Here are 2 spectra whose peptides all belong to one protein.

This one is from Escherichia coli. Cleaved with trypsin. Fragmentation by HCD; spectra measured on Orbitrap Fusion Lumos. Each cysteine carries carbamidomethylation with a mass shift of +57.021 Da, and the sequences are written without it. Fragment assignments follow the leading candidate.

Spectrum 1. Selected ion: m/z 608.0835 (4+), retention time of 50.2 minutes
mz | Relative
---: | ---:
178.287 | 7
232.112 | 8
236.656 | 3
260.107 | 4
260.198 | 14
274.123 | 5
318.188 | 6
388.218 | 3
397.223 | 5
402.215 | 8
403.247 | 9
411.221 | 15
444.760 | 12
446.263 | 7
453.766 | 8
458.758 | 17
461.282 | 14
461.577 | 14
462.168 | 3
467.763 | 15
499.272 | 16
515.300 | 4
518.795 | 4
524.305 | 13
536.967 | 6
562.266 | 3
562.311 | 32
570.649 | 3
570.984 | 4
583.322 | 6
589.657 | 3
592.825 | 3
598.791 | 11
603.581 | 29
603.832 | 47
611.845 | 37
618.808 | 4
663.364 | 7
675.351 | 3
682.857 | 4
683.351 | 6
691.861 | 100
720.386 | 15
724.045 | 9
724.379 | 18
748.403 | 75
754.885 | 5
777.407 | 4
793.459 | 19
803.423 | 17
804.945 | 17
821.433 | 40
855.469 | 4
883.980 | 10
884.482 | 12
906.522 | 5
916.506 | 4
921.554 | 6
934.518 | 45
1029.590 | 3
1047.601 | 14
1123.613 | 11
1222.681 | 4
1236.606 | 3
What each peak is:
260.198 y2 +IK
446.263 y4 +GE
583.322 y5 +H
793.459 y7 +PL
921.554 y8 +K
461.282 y8++
518.795 y9++ +D
1123.613 y10 +S
562.311 y10++
1222.681 y11 +V
611.845 y11++
691.861 y12++ +C
461.577 y12+++
748.403 y13++ +L
499.272 y13+++
804.945 y14++ +L
536.967 y14+++
855.469 y15++ +T
570.649 y15+++
883.980 y16++ +G
589.657 y16+++
403.247 b3 +FRV
663.364 b5 +PY
720.386 b6 +G
821.433 b7 +T
411.221 b7++
934.518 b8 +L
467.763 b8++
1047.601 b9 +L
524.305 b9++
754.885 b13++
724.045 b19+++
682.857 y12-H2O++
683.351 y12-NH3++
803.423 b7-H2O
402.215 b7-H2O++
916.506 b8-H2O
458.758 b8-H2O++
1029.590 b9-H2O
515.300 b9-H2O++
906.522 a8
603.581 precursor-H2O++++
603.832 precursor-NH3++++
232.112 internal-CV-CO
260.107 internal-CV
274.123 internal-LC
462.168 internal-CVSD
570.984 y15+++ M+1
724.379 b19+++ M+1
884.482 y16++ M+1
Rank 1: FRVPYGTLLCVSDKPLHGEIK (99%)

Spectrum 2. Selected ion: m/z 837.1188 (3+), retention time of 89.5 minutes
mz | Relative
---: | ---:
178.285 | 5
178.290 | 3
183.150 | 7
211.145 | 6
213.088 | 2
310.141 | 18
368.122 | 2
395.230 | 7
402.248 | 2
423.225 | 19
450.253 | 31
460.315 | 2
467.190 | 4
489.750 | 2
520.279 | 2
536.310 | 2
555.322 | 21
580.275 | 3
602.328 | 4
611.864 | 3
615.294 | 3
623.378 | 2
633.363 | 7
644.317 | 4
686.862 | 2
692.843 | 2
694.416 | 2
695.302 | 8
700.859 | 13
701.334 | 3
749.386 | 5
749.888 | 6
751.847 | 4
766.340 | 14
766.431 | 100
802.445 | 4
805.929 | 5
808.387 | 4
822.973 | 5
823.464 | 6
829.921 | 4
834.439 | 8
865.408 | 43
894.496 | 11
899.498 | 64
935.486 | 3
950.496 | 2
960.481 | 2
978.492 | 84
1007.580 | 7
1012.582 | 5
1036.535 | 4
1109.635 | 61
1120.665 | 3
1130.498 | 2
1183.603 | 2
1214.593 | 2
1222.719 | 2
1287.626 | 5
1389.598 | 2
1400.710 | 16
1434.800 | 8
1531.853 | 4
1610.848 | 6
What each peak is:
402.248 y3 +VQR
602.328 y5 +AE
802.445 y7 +SI
899.498 y8 +P
450.253 y8++
1012.582 y9 +I
1109.635 y10 +P
555.322 y10++
1222.719 y11 +I
611.864 y11++
1434.800 y13 +PD
1531.853 y14 +P
766.431 y14++
822.973 y15++ +L
368.122 b3 +DDH
467.190 b4 +V
580.275 b5 +L
695.302 b6 +D
766.340 b7 +A
865.408 b8 +V
978.492 b9 +L
489.750 b9++
1287.626 b12 +PPD
644.317 b12++
1400.710 b13 +I
700.859 b13++
749.386 b14++ +P
1610.848 b15 +I
805.929 b15++
960.481 b9-H2O
950.496 a9
183.150 internal-LP-CO
211.145 internal-LP
213.088 internal-PD
310.141 internal-PPD
395.230 internal-PIPS
423.225 internal-LPPD
520.279 internal-PPDIP
536.310 internal-PDIPI
633.363 internal-PPDIPI
749.888 b14++ M+1
Rank 1: DDHVLDAVLPPDIPIPSIAEVQR (99%)

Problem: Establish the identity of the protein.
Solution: AMP nucleosidase (amn, P0AE13).

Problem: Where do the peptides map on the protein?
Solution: DDHVLDAVLPPDIPIPSIAEVQR (327-349), FRVPYGTLLCVSDKPLHGEIK (416-436).

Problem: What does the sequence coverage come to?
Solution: 44 of 484 residues covered (9%).